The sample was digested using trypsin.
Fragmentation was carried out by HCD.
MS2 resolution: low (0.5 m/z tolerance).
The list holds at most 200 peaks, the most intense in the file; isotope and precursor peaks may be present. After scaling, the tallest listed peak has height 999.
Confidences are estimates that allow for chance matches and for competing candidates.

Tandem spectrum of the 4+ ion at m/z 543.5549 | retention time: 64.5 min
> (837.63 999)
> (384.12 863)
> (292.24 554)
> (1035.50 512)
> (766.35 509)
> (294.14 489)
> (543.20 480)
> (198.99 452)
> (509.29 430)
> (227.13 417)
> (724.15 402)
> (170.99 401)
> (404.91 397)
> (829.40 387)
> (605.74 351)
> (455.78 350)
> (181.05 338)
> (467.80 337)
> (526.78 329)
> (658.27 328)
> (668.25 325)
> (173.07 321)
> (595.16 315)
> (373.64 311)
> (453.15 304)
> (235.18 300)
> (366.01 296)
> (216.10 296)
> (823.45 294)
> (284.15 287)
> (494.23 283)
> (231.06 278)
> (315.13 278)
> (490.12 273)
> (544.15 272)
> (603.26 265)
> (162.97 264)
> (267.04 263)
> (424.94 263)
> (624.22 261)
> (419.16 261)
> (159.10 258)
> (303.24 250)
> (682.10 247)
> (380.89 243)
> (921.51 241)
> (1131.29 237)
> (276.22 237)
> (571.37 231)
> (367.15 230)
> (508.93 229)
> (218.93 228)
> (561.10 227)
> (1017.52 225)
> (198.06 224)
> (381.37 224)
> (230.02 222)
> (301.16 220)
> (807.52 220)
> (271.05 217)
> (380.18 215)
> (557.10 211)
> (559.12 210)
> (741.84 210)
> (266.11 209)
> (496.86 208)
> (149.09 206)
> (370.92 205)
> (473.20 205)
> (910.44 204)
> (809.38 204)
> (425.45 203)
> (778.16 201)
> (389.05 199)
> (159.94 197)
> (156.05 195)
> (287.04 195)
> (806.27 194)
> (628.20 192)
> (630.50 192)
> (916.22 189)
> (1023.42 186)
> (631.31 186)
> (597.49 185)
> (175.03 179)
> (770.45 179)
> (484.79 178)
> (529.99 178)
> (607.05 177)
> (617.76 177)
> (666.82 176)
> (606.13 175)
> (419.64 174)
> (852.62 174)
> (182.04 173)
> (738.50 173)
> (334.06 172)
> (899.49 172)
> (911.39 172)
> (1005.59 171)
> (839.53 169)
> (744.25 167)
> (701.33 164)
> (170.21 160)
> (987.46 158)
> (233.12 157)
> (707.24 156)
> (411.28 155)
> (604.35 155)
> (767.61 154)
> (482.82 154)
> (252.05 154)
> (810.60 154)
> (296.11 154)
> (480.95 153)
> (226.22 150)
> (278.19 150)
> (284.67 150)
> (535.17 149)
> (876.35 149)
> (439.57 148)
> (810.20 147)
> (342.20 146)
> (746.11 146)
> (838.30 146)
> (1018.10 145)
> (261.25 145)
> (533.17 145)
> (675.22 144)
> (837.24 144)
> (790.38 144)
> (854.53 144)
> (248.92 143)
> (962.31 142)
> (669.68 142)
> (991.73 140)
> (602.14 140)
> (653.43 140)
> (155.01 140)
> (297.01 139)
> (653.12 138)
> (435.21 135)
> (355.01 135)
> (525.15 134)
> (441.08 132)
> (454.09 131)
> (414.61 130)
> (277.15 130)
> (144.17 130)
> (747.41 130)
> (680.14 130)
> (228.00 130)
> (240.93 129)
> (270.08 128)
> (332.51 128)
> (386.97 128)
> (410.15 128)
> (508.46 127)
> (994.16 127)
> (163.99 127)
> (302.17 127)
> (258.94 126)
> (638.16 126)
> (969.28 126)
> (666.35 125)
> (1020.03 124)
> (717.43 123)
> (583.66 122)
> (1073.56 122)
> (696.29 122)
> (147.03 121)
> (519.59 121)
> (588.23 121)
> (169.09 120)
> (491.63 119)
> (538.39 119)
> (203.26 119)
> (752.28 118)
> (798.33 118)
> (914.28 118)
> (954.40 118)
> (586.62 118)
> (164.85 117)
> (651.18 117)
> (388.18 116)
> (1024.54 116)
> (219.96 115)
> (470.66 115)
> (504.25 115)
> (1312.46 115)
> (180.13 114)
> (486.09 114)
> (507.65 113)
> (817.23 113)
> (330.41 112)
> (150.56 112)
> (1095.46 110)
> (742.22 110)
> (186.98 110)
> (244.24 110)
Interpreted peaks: {"1035.50": "b(9)", "766.35": "b(6)", "294.14": "b(2)", "509.29": "b(9)-H2O^2", "724.15": "b(13)^2 or y(6)", "455.78": "y(8)^2", "467.80": "b(8)^2", "668.25": "y(12)^2", "823.45": "y(7)", "603.26": "b(5)", "266.11": "a(2)", "473.20": "b(4)-NH3", "910.44": "y(8)", "1023.42": "y(9)", "147.03": "y(1)", "1024.54": "y(9)+i"}
Possible identities:
1) RHPVLYAPTILSVATQYNK 0.99
Elemental formula: C100H159N27O27
Bonds covered: 10 of 18
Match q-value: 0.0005
Observed mass: 2170.190 Da
Residues whose order the peaks leave open: R1-H2, P3-L5, V13-N18